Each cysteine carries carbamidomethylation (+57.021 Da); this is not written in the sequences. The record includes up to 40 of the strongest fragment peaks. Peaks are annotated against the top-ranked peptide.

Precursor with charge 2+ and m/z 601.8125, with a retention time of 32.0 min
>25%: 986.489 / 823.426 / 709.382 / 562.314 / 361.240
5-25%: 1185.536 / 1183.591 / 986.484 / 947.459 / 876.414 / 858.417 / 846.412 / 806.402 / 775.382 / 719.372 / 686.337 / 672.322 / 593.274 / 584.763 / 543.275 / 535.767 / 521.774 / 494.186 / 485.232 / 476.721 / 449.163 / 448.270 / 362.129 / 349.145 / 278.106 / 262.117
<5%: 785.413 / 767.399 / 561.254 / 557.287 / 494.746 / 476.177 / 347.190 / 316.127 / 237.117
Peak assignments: 347.190 -> y3 | 775.382 -> y7 | 846.412 -> y8 | 947.459 -> y9 | 543.275 -> b6 | 672.322 -> b7 | 785.413 -> b8 | 557.287 -> b11++ | 521.774 -> y10-H2O++ | 767.399 -> b8-H2O
Interpretation: AALTADEIAKEA - 99%
Theoretical neutral mass: 1201.6190 Da
Precursor mass error: -7.1 ppm
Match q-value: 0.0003
Neutral mass: 1201.610 Da
Residues whose order the peaks leave open: A1-L3, K10-E11

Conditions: The peptides come from proteins digested with trypsin.